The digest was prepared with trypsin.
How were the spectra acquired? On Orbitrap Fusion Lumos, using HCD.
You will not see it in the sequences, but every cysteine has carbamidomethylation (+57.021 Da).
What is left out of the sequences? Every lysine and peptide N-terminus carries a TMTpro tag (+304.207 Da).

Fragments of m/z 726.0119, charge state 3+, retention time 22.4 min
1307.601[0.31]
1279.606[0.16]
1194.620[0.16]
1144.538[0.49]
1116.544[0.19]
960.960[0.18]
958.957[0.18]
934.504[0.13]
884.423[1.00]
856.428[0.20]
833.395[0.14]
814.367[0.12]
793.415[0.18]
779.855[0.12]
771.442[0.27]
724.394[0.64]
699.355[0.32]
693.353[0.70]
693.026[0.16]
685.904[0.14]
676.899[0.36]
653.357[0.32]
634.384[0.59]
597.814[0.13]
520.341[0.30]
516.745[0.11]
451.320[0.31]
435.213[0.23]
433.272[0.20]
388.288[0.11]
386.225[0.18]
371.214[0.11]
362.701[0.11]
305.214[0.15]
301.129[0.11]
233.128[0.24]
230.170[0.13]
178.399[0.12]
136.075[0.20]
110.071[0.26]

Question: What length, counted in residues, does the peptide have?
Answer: 12 amino acid residues.

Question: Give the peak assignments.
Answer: y1 +K at 451.320; y4++ +HNS[Phospho] at 435.213; y5++ +Y at 516.745; b1 +Q at 433.272; b3 +GY at 653.357; b4 +A at 724.394; b5 +C at 884.423; b7 +PY at 1144.538; b8 +Y at 1307.601; b10++ +HN at 779.855; y2-H3PO4 at 520.341; y3-H3PO4 at 634.384; y4-H3PO4 at 771.442; y4-H3PO4++ at 386.225; y5-H3PO4 at 934.504; y7-H3PO4 at 1194.620; y7-H3PO4++ at 597.814; b11-H3PO4++ at 814.367; a5 at 856.428; a7 at 1116.544; a8 at 1279.606; precursor-H3PO4+++ at 693.353; internal YH at 301.129; imm. H at 110.071; imm. Y at 136.075; tag ion at 305.214

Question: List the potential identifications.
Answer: QGYACPYYHNS[Phospho]K
Confidence in the match: 99%
Competing matches: n/a

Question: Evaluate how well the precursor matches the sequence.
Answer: Theory gives m/z 726.0108; the error is then +1.5 ppm.

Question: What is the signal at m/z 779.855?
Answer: m/z 779.855 corresponds to b10++, i.e. the first 10 residues (QGYACPYYHN), charge 2+.

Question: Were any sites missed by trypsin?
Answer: Zero.